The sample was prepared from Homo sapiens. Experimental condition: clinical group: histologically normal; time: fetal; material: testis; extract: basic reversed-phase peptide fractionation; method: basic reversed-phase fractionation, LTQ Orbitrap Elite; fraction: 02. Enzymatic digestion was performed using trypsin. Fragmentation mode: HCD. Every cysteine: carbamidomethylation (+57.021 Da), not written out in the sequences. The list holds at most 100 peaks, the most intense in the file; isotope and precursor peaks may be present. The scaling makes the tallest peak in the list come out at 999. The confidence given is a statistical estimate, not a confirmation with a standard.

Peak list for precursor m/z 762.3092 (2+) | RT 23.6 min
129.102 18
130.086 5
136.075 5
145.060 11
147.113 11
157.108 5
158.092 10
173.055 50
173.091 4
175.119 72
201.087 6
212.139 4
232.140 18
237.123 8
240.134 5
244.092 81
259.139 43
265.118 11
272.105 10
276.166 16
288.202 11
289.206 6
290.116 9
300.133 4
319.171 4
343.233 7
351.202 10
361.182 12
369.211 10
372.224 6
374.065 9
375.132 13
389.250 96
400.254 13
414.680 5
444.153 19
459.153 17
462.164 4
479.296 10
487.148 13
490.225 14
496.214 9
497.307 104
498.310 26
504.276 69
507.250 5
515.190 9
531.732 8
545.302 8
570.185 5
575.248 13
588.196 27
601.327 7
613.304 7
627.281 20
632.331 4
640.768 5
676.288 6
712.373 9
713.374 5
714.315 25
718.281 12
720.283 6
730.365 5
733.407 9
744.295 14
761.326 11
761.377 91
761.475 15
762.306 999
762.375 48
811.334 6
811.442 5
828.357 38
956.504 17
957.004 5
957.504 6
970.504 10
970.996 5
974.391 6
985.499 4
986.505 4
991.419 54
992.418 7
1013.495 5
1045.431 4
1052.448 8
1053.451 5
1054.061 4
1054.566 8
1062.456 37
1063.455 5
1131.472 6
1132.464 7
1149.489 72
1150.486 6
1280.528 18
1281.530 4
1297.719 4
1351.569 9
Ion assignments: y1 = 175.119; y2 = 232.140; y3 = 361.182; y4 = 490.225; y5 = 627.281; y6 = 714.315; y7 = 828.357; y7^2 = 414.680; y8 = 991.419; y8^2 = 496.214; y9 = 1062.456; y9^2 = 531.732; y10 = 1149.489; y10^2 = 575.248; y11 = 1280.528; y11^2 = 640.768; y12 = 1351.569; y12^2 = 676.288; b1 = 173.055; b2 = 244.092; b3 = 375.132; b4 = 462.164; y1-H2O = 157.108; y1-NH3 = 158.092; y7-NH3 = 811.334; y8-NH3 = 974.391; y9-NH3 = 1045.431; y10-H2O = 1131.472; y10-NH3 = 1132.464; b4-H2O = 444.153; b5-H2O = 515.190; a1 = 145.060; parent^2 = 762.306; int. AMS-H2O = 272.105; int. AMS = 290.116; immonium Y = 136.075; y8 isotope = 992.418; y9 isotope = 1063.455; y10 isotope = 1150.486; y11 isotope = 1281.530
Leading candidate: [Carbamyl]-EAMSAYNSHEEGR
Confidence: almost certain
Could also be: none
Mods: carbamylation on the N-terminus
Precursor error: -4.5 ppm
Matched intensity: 65%
Taxon: Homo sapiens
Observed mass: 1522.604 Da
Order taken from the database: none